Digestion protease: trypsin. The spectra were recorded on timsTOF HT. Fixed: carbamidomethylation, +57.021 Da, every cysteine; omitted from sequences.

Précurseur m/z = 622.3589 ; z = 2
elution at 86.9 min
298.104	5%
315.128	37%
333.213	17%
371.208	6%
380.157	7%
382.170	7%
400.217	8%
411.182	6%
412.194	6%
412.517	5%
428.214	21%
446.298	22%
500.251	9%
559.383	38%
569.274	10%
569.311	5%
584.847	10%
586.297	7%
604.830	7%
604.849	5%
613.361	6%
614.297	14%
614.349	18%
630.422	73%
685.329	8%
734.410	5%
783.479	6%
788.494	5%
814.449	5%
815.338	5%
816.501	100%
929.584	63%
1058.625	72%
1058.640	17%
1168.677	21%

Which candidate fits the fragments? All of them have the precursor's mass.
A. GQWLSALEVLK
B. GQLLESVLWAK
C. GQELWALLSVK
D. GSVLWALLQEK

C

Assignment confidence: firm, 99%
Ions assigned: 298.104 is b3-NH3+ | 315.128 is b3+ | 333.213 is y3+ | 371.208 is int LWA | 400.217 is a4+ | 411.182 is b4-NH3+ | 428.214 is b4+ | 446.298 is y4+ | 500.251 is int ELWA | 559.383 is y5+ | 584.847 is y10-H2O++ | 586.297 is a5+ | 613.361 is prec-H2O++ | 614.297 is b5+ | 630.422 is y6+ | 685.329 is b6+ | 816.501 is y7+ | 929.584 is y8+ | 1058.625 is y9+ | 1168.677 is y10-H2O+